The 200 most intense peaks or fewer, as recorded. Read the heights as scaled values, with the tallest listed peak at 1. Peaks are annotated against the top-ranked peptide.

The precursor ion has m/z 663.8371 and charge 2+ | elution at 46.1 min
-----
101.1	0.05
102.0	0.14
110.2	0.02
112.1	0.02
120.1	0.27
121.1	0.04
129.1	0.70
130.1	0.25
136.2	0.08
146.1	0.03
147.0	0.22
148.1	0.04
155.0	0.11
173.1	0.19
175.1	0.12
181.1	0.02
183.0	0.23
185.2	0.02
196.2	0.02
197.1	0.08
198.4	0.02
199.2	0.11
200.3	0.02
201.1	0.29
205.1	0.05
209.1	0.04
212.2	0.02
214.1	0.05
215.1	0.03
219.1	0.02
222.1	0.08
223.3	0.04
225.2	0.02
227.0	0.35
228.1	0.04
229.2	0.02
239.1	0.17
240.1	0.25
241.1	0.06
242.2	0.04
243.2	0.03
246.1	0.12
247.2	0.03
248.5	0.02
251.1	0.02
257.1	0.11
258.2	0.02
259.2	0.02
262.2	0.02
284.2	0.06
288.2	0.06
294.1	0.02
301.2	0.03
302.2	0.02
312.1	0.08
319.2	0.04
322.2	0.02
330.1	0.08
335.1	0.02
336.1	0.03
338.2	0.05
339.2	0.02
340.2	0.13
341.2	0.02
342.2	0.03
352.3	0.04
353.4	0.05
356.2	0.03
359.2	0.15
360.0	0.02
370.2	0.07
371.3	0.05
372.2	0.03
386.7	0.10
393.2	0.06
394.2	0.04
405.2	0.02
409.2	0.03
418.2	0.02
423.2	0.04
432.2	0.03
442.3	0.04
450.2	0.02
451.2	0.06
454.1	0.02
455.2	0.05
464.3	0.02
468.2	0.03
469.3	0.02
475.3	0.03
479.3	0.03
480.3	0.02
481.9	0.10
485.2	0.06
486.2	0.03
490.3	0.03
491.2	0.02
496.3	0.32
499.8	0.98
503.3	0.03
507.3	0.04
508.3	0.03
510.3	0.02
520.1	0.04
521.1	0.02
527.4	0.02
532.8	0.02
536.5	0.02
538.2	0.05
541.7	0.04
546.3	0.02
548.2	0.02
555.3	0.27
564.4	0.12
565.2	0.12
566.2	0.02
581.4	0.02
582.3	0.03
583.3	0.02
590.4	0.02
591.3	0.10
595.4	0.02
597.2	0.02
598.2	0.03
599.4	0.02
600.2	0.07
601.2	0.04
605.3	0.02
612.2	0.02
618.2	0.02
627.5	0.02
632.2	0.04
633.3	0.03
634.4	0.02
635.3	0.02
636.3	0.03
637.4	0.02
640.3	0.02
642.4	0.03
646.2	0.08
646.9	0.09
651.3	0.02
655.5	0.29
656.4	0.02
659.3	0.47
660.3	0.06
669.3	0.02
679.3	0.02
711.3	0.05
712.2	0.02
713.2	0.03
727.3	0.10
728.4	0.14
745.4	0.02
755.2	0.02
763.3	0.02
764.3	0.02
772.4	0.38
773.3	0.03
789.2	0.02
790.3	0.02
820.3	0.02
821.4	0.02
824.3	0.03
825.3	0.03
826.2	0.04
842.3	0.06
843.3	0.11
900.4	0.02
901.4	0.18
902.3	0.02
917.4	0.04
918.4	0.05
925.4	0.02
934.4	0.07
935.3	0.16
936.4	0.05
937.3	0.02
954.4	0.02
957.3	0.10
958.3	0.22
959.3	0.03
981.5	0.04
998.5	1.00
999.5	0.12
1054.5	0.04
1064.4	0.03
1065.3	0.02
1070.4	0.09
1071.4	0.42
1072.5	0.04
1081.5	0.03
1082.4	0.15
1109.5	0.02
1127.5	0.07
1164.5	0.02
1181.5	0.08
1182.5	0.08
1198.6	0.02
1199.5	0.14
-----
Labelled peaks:
y1 +K: 147.0
y2 +V: 246.1
y3 +F: 393.2
y4 +N: 507.3
y5 +G: 564.4
y6 +Y: 727.3
y7 +D: 842.3
y8 +D: 957.3
y9 +I: 1070.4
y10 +Q: 1198.6
b2 +KQ: 257.1
b3 +I: 370.2
b4 +D: 485.2
b8: 934.4
b9 +F: 1081.5
y1-H2O: 129.1
y10-NH3: 1181.5
b2-H2O: 239.1
b2-NH3: 240.1
b3-H2O: 352.3
b4-NH3: 468.2
b5-H2O: 582.3
b8-NH3: 917.4
b9-NH3: 1064.4
a1: 101.1
imm(F): 120.1
imm(Y): 136.2
y10-NH3 iso1: 1182.5
Sequence: KQIDDYGNFVK, probability 0.99
Modifications: none | Elemental formula: C60H91N15O19 | Precursor error: -1.4 ppm | Cleavages seen: 10 of 10 | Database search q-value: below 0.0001

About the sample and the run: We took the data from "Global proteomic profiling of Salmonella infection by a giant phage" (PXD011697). The sample was taken from Salmonella phage SPN3US. Recorded for this sample: material: cells; medium: M9CA medium with glucose. Protease for the digest: trypsin. The data come from Orbitrap Fusion Lumos. Fragments were measured at unit resolution, so match them within 0.5 m/z.